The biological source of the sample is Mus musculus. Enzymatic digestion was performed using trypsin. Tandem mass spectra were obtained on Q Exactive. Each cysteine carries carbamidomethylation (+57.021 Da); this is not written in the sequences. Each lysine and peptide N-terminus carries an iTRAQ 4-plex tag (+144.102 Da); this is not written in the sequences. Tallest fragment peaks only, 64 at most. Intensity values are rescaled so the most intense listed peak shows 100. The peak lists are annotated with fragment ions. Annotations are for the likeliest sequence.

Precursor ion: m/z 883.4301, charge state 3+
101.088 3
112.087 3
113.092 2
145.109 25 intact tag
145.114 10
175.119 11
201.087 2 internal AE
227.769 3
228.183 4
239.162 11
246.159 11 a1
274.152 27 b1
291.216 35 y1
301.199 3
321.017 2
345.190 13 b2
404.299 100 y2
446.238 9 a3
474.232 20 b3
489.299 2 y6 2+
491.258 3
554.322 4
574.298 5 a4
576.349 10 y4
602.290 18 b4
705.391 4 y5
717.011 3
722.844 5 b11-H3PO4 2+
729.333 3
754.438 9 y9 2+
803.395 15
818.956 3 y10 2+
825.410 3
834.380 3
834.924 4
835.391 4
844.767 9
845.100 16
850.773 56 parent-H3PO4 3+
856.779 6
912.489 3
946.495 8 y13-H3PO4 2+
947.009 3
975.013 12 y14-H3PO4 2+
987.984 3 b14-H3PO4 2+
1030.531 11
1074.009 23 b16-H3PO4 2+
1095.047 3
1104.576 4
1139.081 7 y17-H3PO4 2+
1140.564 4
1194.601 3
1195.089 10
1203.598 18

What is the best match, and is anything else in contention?
EAEQGS(ph)GEEKEEKEGDLK (confidence 0.99)

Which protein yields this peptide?
ATP-binding cassette sub-family F member 1 (Abcf1, Q6P542), residues 220 to 237.